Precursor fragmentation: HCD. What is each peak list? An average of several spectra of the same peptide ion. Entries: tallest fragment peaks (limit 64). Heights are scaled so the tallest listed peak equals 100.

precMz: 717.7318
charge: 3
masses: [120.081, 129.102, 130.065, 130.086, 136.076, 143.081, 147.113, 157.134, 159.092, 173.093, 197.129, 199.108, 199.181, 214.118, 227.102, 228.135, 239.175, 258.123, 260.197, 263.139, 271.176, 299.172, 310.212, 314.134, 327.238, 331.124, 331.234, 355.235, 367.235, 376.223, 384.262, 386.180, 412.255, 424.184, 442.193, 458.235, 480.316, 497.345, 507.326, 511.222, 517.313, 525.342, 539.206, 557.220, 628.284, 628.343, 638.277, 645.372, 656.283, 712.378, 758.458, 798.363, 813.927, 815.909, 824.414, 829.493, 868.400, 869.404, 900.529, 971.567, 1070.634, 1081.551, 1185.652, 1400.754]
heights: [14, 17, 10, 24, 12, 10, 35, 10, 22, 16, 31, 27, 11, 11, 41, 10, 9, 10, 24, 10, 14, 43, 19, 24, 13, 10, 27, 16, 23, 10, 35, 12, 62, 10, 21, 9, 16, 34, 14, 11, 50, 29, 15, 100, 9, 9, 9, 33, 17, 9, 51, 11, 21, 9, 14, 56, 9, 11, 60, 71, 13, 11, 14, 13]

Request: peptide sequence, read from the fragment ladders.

The uncharged mass of the precursor at m/z 717.7318 (3+) is 2150.174 Da.

y ladder from the C-terminus, baseline water + proton = 19.018:
y1 147.113: +128.095 = K
y2 260.197: +113.084 = L/I
y3 331.234: +71.037 = A
y4 517.313: +186.079 = W
y5 645.372: +128.059 = Q
y6 758.458: +113.086 = L/I
y7 829.493: +71.035 = A
y8 900.529: +71.036 = A
y9 971.567: +71.038 = A
y10 1070.634: +99.067 = V
y11 1185.652: +115.018 = D
y13 1400.754: +215.102 = possibly N + T, or Q + S (order not shown)
Mass difference, last y ion to MH+: 750.43 = a gap that this step does not resolve

b ions: N-terminus first, starting mass one proton (1.007):
b(n) 355.235: +354.228 = a gap that this step does not resolve
b(n) 412.255: +57.020 = G
b(n) 525.342: +113.087 = L/I
b(n) 1081.551: +556.209 = a gap that this step does not resolve

Joining the ladders at b 525.342 and y 1400.754: 226.09 = possibly E + P (order not shown)

Partial sequence: <354.228>GL<226.09><215.102>DVAAALQWALK. I and L are not distinguished.

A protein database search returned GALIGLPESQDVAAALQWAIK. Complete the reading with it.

GALI weighs 354.227, for the gap of 354.228.
PE weighs 226.095, for the gap of 226.09.
SQ weighs 215.091, for the gap of 215.102.
Whole peptide: calculated 2150.174 Da, measured 2150.174.

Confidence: high, 99%
Fragment ions: 129.10 y1-H2O; 130.09 y1-NH3; 143.08 internal-AA; 147.11 y1; 159.09 imm W; 199.11 internal-PE-CO; 214.12 internal-AAA; 227.10 internal-PE; 258.12 internal-WA; 260.20 y2; 314.13 internal-PES; 327.24 a4; 331.12 internal-SQD; 331.23 y3; 355.24 b4; 384.26 a5; 386.18 internal-QWA; 412.26 b5; 442.19 internal-PESQ; 497.35 a6; 507.33 b6-H2O; 517.31 y4; 525.34 b6; 557.22 internal-PESQD; 628.34 y5-NH3; 645.37 y5; 656.28 internal-PESQDV; 758.46 y6; 813.93 y15²⁺; 829.49 y7; 900.53 y8; 971.57 y9; 1070.63 y10; 1081.55 b11; 1185.65 y11; 1400.75 y13